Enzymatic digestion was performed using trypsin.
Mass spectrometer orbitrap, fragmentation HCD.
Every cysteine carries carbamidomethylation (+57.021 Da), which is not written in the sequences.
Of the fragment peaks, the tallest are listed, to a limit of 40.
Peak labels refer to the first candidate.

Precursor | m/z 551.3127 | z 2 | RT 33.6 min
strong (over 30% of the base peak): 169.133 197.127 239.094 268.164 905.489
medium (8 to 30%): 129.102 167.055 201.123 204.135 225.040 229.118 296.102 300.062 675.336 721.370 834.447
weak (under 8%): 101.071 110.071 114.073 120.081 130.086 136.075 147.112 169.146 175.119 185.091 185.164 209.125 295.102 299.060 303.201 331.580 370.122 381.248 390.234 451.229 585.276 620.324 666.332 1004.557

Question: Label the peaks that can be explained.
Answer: 129.102 is y1-H2O, 130.086 is y1-NH3, 147.112 is y1, 169.133 is a2, 197.127 is b2, 204.135 is y2, 268.164 is b3, 303.201 is y3, 381.248 is b4, 390.234 is y4, 620.324 is y6, 721.370 is y7, 834.447 is y8, 905.489 is y9, 1004.557 is y10

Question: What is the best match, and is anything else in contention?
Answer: {"PVAITTESVGK": "high, 99%"}

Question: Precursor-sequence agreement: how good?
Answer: m/z (calc) = 551.3111; error = +2.8 ppm.

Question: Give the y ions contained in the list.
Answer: y1, y2, y3, y4, y6, y7, y8, y9 and y10.

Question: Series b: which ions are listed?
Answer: b2, b3 and b4.

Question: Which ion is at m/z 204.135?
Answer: The ion y2 gives the peak at m/z 204.135; it corresponds to the last 2 residues (GK), charge 1+.